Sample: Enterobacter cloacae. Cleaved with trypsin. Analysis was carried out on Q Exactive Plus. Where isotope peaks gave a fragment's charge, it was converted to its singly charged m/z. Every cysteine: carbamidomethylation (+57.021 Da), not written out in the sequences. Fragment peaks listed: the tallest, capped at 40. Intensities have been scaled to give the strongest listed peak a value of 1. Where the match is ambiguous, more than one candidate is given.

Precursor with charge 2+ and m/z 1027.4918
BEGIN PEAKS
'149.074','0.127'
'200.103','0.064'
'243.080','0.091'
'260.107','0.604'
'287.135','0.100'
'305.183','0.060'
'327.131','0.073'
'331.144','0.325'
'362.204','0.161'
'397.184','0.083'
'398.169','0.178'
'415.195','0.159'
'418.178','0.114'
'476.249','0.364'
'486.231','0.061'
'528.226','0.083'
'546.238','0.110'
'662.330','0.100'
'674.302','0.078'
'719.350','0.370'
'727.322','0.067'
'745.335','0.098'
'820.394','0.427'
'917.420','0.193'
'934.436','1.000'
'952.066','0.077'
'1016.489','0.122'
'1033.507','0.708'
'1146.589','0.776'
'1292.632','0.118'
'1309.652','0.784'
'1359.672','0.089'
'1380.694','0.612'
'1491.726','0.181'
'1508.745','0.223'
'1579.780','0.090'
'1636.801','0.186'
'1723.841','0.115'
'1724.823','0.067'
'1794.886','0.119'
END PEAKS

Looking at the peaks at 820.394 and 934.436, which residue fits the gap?
The gap equals 114.042 and corresponds to asparagine (N), which has a residue mass of 114.043.

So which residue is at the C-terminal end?
Lysine (K)

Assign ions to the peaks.
mz,ion
934.436,y9
1309.652,y12
1146.589,y11
1033.507,y10
1380.694,y13
260.107,b2
820.394,y8
719.350,y7
476.249,y5
331.144,b3
1508.745,y14
917.420,y9-NH3
1636.801,y16
1491.726,y14-NH3
362.204,y4
1016.489,y10-NH3
1794.886,y18
1292.632,y12-NH3
1723.841,y17
418.178,b4
546.238,b6
287.135,internal QAS
662.330,y6
745.335,b8
243.080,b2-NH3
1579.780,y15
528.226,b6-H2O
674.302,b7
727.322,b8-H2O
200.103,internal QA
305.183,y3

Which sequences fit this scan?
- MQASGAQAYLVNTGWNGTGK, probability 99%

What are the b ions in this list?
b2, b3, b4, b6, b7 and b8.

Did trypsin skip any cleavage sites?
None.

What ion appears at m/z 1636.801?
Ion: y16. m/z: 1636.801. Corresponds to the last 16 residues (GAQAYLVNTGWNGTGK), charge 1+.